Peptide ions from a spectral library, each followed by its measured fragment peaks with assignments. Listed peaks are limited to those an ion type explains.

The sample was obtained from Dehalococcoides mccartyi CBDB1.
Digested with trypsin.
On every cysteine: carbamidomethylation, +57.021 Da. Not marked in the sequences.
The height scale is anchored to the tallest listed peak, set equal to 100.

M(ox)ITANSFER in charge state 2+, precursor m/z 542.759
• 175.119 ... 9 y1
• 197.129 ... 3 b2-CH4SO
• 233.132 ... 61 a2
• 261.127 ... 20 b2
• 298.177 ... 4 b3-CH4SO
• 304.162 ... 3 y2
• 362.175 ... 9 b3
• 451.232 ... 3 y3
• 510.760 ... 19 parent-CH4SO++
• 533.756 ... 4 parent-H2O++
• 538.265 ... 5 y4
• 652.307 ... 14 y5
• 723.344 ... 27 y6
• 806.386 ... 4 y7-H2O
• 807.367 ... 3 y7-NH3
• 824.391 ... 100 y7
• 937.477 ... 6 y8
Probability: 0.99

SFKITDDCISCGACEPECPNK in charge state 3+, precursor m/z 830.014
• 129.102 ... 13 y1-H2O
• 133.043 ... 7 C(cam) immonium
• 207.113 ... 5 a2
• 289.097 ... 8 internal-CGA
• 290.080 ... 11 internal-CE
• 358.209 ... 39 y3
• 372.671 ... 17 y6++
• 387.134 ... 7 internal-CEP
• 476.285 ... 8 b4
• 517.209 ... 5 y8++
• 517.709 ... 6 y8++ isotope
• 518.240 ... 19 y4
• 577.335 ... 6 b5
• 584.271 ... 8 b10++
• 647.288 ... 5 y5
• 692.363 ... 8 b6
• 744.335 ... 100 y6
• 855.365 ... 11 y7-H2O
• 873.377 ... 29 y7
• 967.424 ... 21 b8
• 1033.408 ... 42 y8
• 1080.504 ... 14 b9
• 1104.446 ... 13 y9
• 1161.468 ... 35 y10
• 1321.503 ... 17 y11
• 1408.531 ... 21 y12
• 1455.634 ... 9 b13
• 1456.628 ... 11 b13 isotope
Probability: 0.99

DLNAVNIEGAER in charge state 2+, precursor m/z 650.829
• 158.093 ... 6 y1-NH3
• 175.119 ... 3 y1
• 186.088 ... 6 internal-NA
• 201.124 ... 29 a2
• 228.135 ... 2 internal-LN
• 229.118 ... 12 b2
• 285.156 ... 7 internal-NAV
• 299.172 ... 1 internal-LNA
• 304.162 ... 2 y2
• 315.167 ... 2 a3
• 325.151 ... 3 b3-H2O
• 343.161 ... 29 b3
• 386.204 ... 3 a4
• 397.173 ... 2 b4-NH3
• 399.199 ... 1 internal-NAVN
• 414.199 ... 38 b4
• 432.220 ... 17 y4
• 485.272 ... 3 a5
• 495.257 ... 1 b5-H2O
• 496.239 ... 3 b5-NH3
• 513.267 ... 7 b5
• 536.776 ... 1 y10++
• 543.250 ... 2 y5-H2O
• 561.263 ... 28 y5
• 610.283 ... 2 b6-NH3
• 627.310 ... 2 b6
• 641.823 ... 2 parent-H2O++
• 674.348 ... 18 y6
• 723.368 ... 2 b7-NH3
• 740.395 ... 4 b7
• 770.378 ... 1 y7-H2O
• 771.364 ... 4 y7-NH3
• 788.391 ... 100 y7
• 870.432 ... 2 y8-NH3
• 887.460 ... 56 y8
• 941.465 ... 1 y9-NH3
• 958.496 ... 26 y9
• 1055.512 ... 4 y10-NH3
• 1072.538 ... 22 y10
Probability: 0.99